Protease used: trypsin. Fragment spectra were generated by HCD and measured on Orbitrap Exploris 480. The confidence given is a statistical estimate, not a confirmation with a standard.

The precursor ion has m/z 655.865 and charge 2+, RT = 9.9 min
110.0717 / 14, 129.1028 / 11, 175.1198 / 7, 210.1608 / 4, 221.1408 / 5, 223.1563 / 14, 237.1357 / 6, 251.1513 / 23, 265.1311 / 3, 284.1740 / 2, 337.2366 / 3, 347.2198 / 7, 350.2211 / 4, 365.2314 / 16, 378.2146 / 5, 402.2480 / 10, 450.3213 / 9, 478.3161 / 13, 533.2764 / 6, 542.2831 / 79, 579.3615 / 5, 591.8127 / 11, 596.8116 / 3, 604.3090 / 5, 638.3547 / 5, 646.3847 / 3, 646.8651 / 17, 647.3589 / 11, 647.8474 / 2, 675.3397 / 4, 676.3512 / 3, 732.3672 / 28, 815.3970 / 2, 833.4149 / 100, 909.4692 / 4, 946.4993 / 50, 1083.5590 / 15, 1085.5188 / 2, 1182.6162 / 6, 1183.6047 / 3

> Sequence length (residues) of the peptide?
A total of 12 residues.

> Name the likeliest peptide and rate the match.
KVHITGASDNLR
Reliability: 99%

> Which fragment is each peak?
110.07 = immonium H, 175.12 = y1, 210.16 = b2-H2O, 223.16 = int. HI-CO, 237.14 = int. VH, 251.15 = int. HI, 337.24 = a3, 347.22 = b3-H2O, 350.22 = int. VHI, 365.23 = b3, 402.25 = y3, 450.32 = a4, 478.32 = b4, 533.28 = y10-H2O++, 542.28 = y10++, 579.36 = b5, 591.81 = y11++, 604.31 = y5, 646.87 = parent-H2O++, 675.34 = y6, 732.37 = y7, 815.40 = y8-H2O, 833.41 = y8, 946.50 = y9, 1083.56 = y10